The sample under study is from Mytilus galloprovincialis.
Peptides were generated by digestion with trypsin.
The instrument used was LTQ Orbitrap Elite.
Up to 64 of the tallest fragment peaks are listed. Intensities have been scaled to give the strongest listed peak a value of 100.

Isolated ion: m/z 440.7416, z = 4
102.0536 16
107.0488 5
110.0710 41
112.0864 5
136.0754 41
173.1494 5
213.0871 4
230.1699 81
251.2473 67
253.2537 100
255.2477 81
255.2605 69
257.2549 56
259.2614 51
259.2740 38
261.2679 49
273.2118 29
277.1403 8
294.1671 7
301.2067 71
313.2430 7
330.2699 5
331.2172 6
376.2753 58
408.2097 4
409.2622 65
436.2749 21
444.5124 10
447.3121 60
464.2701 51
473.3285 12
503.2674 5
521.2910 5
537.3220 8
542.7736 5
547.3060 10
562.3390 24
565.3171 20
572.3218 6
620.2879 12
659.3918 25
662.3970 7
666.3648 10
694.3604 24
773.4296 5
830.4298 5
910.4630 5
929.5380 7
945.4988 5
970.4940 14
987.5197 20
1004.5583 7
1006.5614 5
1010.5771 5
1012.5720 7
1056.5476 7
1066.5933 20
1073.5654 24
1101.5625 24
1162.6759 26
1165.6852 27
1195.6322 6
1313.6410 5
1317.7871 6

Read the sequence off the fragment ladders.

Precursor record: m/z 440.7416 | charge 4+ | neutral mass 1758.937 Da.

Reading from the C-terminal end, the y series starts at water plus a proton (19.018):
y1 376.2753: +357.2575 = K(+229.16)
y2 447.3121: +71.0368 = A
y3 562.3390: +115.0269 = D
y4 659.3918: +97.0528 = P
y5 773.4296: +114.0378 = N
y6 929.5380: +156.1084 = R
y7 1066.5933: +137.0553 = H
y8 1195.6322: +129.0389 = E
Step from the last y ion to MH+: 564.31 = a stretch of undetermined residues

b series, N-terminal residue first, counted from a proton (1.007):
b1 301.2067: +300.1994 = A with the terminal +229.16
b2 464.2701: +163.0634 = Y
b3 565.3171: +101.0470 = T
b4 694.3604: +129.0433 = E
b6 987.5197: +293.1593 = a gap that fits H + R (order open)
b7 1101.5625: +114.0428 = N
b9 1313.6410: +212.0785 = a gap that fits D + P (order open)
Final b -> MH+ less water: 428.29 = a gap that fits A + K(+229.16) (order open)

Record: peptide (+229.16)-AYTEHRNPDAK(+229.16), matched; mass 1758.942 Da, calculated.

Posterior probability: 0.99
Peak labels:
376.2753	y1
447.3121	y2
562.3390	y3
659.3918	y4
773.4296	y5
929.5380	y6
1066.5933	y7
1195.6322	y8
301.2067	b1
464.2701	b2
565.3171	b3
694.3604	b4
987.5197	b6
1101.5625	b7
1313.6410	b9
547.3060	b3-H2O
970.4940	b6-NH3
542.7736	b7-NH3++
273.2118	a1
436.2749	a2
537.3220	a3
666.3648	a4
1073.5654	a7
408.2097	internal HRN
102.0536	imm E
110.0710	imm H
112.0864	imm R-NH3
136.0754	imm Y
230.1699	cleaved tag